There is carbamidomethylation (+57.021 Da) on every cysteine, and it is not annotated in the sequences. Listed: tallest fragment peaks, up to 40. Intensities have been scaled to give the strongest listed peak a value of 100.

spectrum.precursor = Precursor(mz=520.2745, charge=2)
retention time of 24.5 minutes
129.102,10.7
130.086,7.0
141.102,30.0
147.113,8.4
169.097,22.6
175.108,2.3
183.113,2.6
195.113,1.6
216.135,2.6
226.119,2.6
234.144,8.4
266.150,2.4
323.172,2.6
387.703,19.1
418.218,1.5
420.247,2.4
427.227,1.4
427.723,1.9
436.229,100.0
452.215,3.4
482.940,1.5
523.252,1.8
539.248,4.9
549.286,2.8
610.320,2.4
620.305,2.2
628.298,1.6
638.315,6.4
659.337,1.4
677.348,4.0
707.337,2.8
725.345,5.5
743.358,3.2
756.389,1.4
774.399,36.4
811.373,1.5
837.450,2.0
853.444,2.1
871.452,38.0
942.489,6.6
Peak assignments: 147.113 y1 +K, 234.144 y2 +S, 420.247 y4 +SV, 549.286 y5 +E, 677.348 y6 +Q, 774.399 y7 +P, 387.703 y7++, 871.452 y8 +P, 436.229 y8++, 942.489 y9 +A, 169.097 b2 +PA, 266.150 b3 +P, 620.305 b6 +PQE, 707.337 b7 +S, 129.102 y1-H2O, 130.086 y1-NH3, 216.135 y2-H2O, 659.337 y6-H2O, 756.389 y7-H2O, 853.444 y8-H2O, 427.227 y8-H2O++, 141.102 a2, 195.113 PP internal, 226.119 PQ internal, 323.172 PPQ internal, 452.215 PPQE internal, 539.248 PPQES internal, 628.298 PQESVS internal, 638.315 PPQESV internal
Best candidate: PAPPQESVSK
Reliability: 99%
Next best: nothing close
Modified residues: none
Elemental formula: C45H74N12O16
Theoretical neutral mass: 1038.5346 Da
Precursor error: -0.1 ppm
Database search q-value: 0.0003
Organism: Trichoplusia ni
Stretches of unproven order: none

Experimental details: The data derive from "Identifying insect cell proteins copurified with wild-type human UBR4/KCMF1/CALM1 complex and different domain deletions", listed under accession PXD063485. Species sampled: Trichoplusia ni. The sample: strain: High Five cells; material: purified recombinant human UBR4/KCMF1/CALM1 complex with copurified insect proteins; extract: HisTrap affinity and size-exclusion purification. The digestion used trypsin. Spectra were recorded on Orbitrap Exploris 480 using HCD fragmentation.